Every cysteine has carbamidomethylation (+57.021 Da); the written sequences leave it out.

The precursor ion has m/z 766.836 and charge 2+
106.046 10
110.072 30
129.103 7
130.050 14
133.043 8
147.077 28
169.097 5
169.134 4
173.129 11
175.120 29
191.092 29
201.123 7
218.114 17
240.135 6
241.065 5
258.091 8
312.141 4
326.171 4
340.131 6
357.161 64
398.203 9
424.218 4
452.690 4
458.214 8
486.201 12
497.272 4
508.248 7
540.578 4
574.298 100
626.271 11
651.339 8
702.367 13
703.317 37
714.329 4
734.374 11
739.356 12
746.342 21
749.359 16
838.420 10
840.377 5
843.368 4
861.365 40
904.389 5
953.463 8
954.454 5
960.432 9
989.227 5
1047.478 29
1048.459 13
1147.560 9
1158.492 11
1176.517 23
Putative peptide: CPVESVDGDPSGTGR [firm]
Modifications: only the fixed ones
Explained intensity: 48%
Bond coverage: 8 of 14
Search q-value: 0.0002
Protein: Respiratory nitrate reductase 2 beta chain (narY2, A0ABY3ZD25)
Species: Streptomyces rimosus
Precursor neutral mass: 1531.657 Da
Ion assignments: 133.043 a1+ | 175.120 y1+ | 258.091 b2+ | 326.171 PVE internal | 357.161 b3+ | 486.201 b4+ | 574.298 y6+ | 746.342 y8+ | 843.368 y9-H2O+ | 861.365 y9+ | 960.432 y10+ | 1047.478 y11+ | 1158.492 y12-H2O+ | 1176.517 y12+

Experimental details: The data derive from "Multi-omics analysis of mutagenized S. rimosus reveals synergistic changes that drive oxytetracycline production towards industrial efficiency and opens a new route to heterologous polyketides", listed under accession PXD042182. The sample comes from Streptomyces rimosus subsp. rimosus. Conditions of this sample: material: cells. Protease used: trypsin. Recorded on Q Exactive HF. Where isotope peaks gave a fragment's charge, it was converted to its singly charged m/z.